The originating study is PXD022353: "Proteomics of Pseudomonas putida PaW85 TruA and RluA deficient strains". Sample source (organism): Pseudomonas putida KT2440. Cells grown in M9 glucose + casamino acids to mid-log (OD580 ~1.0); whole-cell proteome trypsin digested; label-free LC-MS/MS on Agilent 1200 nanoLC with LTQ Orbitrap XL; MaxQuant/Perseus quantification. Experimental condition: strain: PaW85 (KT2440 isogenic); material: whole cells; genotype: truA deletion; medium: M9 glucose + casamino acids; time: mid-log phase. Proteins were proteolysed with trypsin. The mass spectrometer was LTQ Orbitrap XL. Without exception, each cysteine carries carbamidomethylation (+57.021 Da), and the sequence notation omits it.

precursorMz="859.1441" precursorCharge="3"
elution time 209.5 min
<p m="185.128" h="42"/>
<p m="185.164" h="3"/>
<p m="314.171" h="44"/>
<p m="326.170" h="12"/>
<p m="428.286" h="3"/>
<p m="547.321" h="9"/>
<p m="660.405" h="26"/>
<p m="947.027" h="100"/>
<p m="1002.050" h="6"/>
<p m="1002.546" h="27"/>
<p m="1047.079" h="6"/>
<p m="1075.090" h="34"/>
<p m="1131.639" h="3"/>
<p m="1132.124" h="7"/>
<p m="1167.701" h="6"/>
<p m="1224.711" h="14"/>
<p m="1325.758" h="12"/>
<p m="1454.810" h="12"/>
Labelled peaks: y17^2 (947.027), b3 (314.171), b2 (185.128), y20^2 (1075.090), y18-NH3^2 (1002.546), y11 (1224.711), int. PVE (326.170), y13 (1454.810), y12 (1325.758), y10 (1167.701), y18-H2O^2 (1002.050), y21^2 (1131.639), y4 (428.286)
Peptide: ALELGAQPVEIETGPMELRLPAIK
Probability: 0.90
Mods: none
Molecular formula: C115H195N29O35S
Theoretical neutral mass: 2574.4091 Da
Precursor mass error: +0.5 ppm
Protein: 4-hydroxyphenylpyruvate dioxygenase (hpd, Q88HC7)
Residues: 95-118
Protein's organism: Pseudomonas putida
Order taken from the database: A1-L2, G5-Q7, P8-I11, P15-L20, P21-K24